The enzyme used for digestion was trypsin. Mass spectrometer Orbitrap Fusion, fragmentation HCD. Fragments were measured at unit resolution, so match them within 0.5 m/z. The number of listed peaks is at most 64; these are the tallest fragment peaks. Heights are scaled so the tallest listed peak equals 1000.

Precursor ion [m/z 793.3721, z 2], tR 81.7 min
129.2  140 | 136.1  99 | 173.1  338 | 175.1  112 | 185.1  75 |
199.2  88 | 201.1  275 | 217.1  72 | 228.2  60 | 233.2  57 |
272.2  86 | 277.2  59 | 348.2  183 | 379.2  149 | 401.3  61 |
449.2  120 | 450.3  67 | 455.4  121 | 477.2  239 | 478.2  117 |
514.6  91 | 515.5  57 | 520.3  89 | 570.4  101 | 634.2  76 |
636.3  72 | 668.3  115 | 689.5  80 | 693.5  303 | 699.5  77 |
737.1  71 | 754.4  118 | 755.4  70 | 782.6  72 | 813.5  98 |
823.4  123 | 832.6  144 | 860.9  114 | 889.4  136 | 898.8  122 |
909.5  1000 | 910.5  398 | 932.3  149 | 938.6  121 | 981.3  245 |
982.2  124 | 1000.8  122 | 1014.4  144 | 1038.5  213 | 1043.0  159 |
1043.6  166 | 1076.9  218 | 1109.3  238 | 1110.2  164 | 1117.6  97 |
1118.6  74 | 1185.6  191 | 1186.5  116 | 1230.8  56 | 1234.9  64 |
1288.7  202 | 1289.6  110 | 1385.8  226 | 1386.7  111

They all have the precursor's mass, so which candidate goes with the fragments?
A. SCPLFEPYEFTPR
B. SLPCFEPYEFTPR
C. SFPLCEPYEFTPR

SLPCFEPYEFTPR, candidate B.

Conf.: 99%
Fragment annotation:
* 175.1 = y1
* 272.2 = y2
* 909.5 = y7
* 455.4 = y7++
* 1038.5 = y8
* 1185.6 = y9
* 1288.7 = y10
* 1385.8 = y11
* 693.5 = y11++
* 201.1 = b2
* 401.3 = b4
* 173.1 = a2
* 520.3 = y4 or a5
* 136.1 = immonium Y
* 910.5 = y7 isotope
* 1186.5 = y9 isotope
* 1289.6 = y10 isotope
* 1386.7 = y11 isotope